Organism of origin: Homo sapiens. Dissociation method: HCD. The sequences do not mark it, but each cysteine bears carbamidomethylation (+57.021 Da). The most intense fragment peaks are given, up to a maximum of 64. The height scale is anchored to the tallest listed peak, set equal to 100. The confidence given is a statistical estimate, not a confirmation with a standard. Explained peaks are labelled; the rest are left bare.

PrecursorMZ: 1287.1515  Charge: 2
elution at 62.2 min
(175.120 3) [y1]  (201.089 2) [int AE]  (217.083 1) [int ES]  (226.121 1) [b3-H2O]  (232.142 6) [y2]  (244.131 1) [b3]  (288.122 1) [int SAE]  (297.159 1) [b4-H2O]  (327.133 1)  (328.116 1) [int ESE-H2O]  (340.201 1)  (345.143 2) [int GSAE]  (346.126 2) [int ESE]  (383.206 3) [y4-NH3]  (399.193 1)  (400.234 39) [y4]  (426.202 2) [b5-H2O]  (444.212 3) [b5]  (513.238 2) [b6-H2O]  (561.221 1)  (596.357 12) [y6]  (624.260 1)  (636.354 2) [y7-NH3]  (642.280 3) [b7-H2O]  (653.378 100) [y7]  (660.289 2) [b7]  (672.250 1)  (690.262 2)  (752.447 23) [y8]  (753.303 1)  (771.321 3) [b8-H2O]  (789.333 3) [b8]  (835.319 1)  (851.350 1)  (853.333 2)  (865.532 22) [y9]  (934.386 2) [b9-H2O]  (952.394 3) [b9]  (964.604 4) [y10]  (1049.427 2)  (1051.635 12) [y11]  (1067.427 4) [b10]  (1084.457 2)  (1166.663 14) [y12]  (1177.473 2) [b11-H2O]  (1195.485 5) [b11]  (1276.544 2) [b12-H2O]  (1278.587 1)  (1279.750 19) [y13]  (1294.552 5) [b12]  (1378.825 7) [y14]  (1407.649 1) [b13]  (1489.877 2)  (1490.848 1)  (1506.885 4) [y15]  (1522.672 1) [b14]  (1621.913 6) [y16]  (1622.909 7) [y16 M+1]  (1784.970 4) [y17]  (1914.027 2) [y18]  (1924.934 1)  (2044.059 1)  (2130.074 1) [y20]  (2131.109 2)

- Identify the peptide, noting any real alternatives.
  VGSAESEEYDQVLDSVLVGPVPAGR
Reliability: confident, 99%

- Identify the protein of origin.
  Histone chaperone ASF1A (ASF1A, Q9Y294), residues 45 to 69.

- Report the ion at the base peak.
  The peak at m/z 653.378 belongs to y7, i.e. the last 7 residues (GPVPAGR), charge 1+.